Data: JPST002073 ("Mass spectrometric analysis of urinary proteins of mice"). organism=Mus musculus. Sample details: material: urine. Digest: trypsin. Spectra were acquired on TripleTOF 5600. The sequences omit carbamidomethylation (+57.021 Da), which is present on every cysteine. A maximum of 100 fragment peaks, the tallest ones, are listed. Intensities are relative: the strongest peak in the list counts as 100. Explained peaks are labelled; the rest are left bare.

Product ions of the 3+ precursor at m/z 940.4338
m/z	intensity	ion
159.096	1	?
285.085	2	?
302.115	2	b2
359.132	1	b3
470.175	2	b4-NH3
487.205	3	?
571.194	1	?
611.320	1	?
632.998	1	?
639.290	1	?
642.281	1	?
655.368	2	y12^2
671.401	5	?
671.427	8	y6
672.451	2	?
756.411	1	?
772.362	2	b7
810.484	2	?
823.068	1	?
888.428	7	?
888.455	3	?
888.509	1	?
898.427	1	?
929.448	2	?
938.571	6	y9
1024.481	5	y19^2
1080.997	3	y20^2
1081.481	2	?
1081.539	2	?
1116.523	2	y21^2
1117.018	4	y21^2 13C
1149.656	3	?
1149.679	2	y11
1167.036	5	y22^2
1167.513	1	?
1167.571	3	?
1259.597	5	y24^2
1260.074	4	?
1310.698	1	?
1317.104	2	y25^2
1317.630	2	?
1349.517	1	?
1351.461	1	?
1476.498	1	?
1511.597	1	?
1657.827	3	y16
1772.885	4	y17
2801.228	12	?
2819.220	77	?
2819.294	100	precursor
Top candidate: WDGQTAICDDGAGYCPNPGIPIGTRK
Confidence: 0.99
Close rivals: none
PTMs: only the fixed ones
Molecular formula: C120H183N35O40S2
Mass error: -0.3 ppm
Explained intensity: 51%
Stretches of unproven order: C8-D9, G11-Y14, P16-N17, P18-I20, P21-K26